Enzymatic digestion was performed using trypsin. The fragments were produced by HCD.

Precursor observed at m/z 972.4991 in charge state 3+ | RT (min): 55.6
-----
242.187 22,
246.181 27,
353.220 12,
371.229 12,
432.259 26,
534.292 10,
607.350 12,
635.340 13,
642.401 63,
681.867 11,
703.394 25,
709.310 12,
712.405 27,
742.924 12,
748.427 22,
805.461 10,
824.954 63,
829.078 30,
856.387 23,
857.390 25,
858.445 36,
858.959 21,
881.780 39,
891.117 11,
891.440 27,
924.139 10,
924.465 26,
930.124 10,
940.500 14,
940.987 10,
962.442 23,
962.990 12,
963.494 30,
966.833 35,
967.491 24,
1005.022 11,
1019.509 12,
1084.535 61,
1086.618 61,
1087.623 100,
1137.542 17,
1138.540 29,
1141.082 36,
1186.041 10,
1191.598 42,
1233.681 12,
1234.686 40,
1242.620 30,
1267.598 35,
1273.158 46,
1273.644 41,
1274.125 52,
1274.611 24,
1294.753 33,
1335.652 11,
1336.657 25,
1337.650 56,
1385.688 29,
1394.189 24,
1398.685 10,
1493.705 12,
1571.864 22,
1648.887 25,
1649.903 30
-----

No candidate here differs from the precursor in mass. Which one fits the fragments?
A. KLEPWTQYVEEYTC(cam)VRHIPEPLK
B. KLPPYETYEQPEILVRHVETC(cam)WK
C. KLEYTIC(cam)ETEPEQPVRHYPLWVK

Best fit: C

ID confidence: confident
Peak identities: 242.19 [b2], 246.18 [y2], 353.22 [b3-H2O], 371.23 [b3], 432.26 [y3], 534.29 [b4], 635.34 [b5], 642.40 [y5], 703.39 [y11-NH3^2], 748.43 [b6], 805.46 [y6], 824.95 [y13^2], 891.44 [b7-NH3], 966.83 [parent-NH3^3], 1084.54 [y17^2], 1137.54 [b18^2], 1138.54 [b9], 1141.08 [y18^2], 1191.60 [y19^2], 1242.62 [b20^2], 1267.60 [b10], 1294.75 [y10], 1335.65 [b21^2], 1337.65 [y21^2], 1385.69 [y22-NH3^2], 1394.19 [y22^2], 1493.71 [b12], 1648.89 [y13], 1649.90 [y13 M+1]